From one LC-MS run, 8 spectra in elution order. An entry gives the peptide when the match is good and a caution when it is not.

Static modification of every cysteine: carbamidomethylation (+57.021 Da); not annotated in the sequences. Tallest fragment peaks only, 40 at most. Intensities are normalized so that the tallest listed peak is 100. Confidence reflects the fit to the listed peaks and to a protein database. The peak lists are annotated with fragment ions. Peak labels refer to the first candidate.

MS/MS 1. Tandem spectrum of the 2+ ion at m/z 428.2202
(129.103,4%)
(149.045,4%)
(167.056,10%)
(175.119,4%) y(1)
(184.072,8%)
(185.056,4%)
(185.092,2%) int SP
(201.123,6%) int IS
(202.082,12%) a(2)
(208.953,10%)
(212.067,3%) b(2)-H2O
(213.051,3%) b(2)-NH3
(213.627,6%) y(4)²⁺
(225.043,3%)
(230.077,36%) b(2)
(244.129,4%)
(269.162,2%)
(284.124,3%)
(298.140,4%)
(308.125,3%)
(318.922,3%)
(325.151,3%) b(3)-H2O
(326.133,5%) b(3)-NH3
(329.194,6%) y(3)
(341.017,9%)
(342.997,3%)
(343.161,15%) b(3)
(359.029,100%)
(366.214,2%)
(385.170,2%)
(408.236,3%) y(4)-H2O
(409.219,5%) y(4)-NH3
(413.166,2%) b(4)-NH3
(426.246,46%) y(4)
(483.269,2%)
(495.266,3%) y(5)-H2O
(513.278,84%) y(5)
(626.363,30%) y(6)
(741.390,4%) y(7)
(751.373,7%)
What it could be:
1. NDISPPGR | 0.99
Mass error: +1.4 ppm; Cleavages seen: 6 of 7; Precursor neutral mass: 854.426 Da

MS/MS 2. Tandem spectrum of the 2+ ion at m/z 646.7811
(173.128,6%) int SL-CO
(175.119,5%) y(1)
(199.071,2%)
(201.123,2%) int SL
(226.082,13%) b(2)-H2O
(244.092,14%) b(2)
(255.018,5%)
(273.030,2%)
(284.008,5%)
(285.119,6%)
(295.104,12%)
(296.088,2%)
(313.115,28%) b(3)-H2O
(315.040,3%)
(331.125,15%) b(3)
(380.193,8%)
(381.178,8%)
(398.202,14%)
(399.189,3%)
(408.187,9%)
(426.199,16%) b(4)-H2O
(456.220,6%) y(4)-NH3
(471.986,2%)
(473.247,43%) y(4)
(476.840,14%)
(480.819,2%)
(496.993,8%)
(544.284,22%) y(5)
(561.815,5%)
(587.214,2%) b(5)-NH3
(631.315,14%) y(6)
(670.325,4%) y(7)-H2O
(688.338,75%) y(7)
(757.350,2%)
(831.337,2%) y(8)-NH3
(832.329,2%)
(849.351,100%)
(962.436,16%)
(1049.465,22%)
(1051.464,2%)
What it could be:
1. ENSLCGSAPNSR as its M+1 isotope | 0.60
2. ENSLCGSAPN(deam)SR | 0.25
The extra dalton could be deamidation or an isotope peak.
Precursor neutral mass: 1291.548 Da (M+1 peak)

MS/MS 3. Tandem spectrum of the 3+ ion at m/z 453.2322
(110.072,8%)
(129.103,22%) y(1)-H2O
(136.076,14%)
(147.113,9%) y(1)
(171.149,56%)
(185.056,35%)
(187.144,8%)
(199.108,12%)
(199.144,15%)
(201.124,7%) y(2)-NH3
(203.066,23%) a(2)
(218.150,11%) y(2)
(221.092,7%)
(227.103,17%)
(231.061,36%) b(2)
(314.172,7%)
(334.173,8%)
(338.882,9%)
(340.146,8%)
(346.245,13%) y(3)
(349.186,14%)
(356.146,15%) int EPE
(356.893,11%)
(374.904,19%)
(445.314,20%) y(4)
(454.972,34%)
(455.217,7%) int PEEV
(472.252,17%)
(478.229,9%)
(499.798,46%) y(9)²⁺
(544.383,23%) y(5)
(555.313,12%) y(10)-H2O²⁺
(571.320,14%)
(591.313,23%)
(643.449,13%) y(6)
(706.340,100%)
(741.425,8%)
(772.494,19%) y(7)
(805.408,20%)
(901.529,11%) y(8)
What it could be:
1. DDEPEEVVVKAK | 0.99
Mass error: -1.8 ppm; Cleavages seen: 10 of 11; Precursor neutral mass: 1356.675 Da

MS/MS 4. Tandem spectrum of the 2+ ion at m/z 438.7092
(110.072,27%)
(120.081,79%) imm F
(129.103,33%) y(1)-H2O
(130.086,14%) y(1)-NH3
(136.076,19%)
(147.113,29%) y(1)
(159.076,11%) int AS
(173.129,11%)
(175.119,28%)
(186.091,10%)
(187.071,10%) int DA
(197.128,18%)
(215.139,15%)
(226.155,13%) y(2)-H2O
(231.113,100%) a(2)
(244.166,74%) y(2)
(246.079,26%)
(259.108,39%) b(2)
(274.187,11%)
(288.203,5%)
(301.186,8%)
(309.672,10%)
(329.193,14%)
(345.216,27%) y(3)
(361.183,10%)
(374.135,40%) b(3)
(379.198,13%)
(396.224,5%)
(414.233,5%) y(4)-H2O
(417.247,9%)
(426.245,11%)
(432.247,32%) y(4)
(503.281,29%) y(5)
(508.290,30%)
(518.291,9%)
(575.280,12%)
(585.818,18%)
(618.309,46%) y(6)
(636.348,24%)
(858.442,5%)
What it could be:
1. (pyro)-QFDASTPK | 0.99
Mass error: +1.5 ppm; Cleavages seen: 6 of 7; Precursor neutral mass: 875.404 Da

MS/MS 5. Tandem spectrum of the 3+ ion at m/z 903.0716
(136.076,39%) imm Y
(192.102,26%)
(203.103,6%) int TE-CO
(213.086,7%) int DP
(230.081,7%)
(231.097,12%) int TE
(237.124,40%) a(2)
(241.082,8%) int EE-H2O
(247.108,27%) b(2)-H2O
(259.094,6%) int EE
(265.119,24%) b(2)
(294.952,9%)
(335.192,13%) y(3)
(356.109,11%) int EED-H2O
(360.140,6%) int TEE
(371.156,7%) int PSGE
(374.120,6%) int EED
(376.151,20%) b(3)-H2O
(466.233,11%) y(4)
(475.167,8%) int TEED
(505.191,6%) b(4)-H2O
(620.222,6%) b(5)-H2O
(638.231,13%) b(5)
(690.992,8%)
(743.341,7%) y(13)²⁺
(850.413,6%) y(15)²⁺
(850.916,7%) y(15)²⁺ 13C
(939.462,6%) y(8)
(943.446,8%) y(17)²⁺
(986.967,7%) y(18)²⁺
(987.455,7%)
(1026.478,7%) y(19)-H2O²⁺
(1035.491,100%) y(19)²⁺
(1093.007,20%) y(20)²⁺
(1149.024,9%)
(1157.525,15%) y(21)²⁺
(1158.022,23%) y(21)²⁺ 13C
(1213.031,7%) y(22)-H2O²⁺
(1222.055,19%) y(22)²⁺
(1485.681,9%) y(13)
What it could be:
1. YTEEDPSGETLSSEN(deam)KSSWLMTSK | 0.90
Mass error: +2.8 ppm; Cleavages seen: 11 of 23; Precursor neutral mass: 2706.193 Da

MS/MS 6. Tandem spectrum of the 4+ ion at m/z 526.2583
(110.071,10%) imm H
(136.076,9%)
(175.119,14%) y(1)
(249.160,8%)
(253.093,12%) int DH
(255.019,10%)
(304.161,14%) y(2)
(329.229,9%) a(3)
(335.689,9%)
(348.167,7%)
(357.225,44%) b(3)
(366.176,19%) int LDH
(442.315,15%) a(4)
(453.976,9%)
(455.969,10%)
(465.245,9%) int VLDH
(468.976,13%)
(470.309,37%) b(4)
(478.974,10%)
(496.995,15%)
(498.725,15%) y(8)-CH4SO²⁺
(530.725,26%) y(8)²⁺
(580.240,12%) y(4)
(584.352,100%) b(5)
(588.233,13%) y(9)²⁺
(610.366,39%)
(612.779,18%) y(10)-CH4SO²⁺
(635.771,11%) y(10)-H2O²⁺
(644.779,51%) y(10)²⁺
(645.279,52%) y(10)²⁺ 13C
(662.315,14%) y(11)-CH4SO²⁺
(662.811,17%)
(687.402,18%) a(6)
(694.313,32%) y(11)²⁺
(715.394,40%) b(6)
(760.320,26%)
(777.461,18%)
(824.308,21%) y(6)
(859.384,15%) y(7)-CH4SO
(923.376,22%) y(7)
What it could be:
1. RSLINMVLDHVEDM(ox)EER | 0.99
Mass error: +5.2 ppm; Cleavages seen: 12 of 16; Precursor neutral mass: 2101.004 Da

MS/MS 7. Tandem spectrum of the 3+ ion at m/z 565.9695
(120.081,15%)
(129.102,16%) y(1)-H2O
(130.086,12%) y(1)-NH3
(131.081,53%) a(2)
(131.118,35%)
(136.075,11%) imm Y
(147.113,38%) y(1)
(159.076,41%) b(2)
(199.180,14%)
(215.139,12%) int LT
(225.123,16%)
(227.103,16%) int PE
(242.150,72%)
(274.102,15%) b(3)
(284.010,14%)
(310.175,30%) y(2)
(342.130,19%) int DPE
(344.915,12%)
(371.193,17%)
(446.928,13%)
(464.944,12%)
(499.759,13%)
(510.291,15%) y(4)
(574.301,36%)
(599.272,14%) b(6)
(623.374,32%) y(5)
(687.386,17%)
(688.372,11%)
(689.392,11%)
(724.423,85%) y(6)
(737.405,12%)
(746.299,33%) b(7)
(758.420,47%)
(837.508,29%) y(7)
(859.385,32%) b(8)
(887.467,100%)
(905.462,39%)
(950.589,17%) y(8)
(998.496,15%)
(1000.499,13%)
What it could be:
1. SADPEVM(ox)LLTLSLYK | 0.99
Mass error: +3.9 ppm; Cleavages seen: 10 of 14; Precursor neutral mass: 1694.887 Da

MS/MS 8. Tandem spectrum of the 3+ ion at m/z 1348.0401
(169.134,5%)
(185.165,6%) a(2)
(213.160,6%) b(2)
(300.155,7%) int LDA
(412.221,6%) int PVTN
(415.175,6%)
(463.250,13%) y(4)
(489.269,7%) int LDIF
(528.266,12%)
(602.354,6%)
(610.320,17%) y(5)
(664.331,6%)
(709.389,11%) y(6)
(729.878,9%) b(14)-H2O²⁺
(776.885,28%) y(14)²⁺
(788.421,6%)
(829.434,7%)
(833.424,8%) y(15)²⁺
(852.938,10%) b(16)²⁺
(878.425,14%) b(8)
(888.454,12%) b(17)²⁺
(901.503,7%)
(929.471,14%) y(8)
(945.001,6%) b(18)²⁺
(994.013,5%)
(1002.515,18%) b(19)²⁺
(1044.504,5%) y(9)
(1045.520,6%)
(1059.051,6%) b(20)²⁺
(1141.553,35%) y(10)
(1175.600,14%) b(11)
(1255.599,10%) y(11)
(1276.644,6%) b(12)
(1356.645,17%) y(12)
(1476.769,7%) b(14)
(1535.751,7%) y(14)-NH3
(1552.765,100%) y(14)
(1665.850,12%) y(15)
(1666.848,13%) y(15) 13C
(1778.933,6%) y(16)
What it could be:
1. IVSDYGKDPSITSILDALDIFLLPVTNPDGYVFSQTK | 0.99
Mass error: +2.7 ppm; Cleavages seen: 21 of 36; Precursor neutral mass: 4041.098 Da

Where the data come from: Species sampled: Homo sapiens. Proteins were digested with trypsin. MS2 fragmentation method: HCD.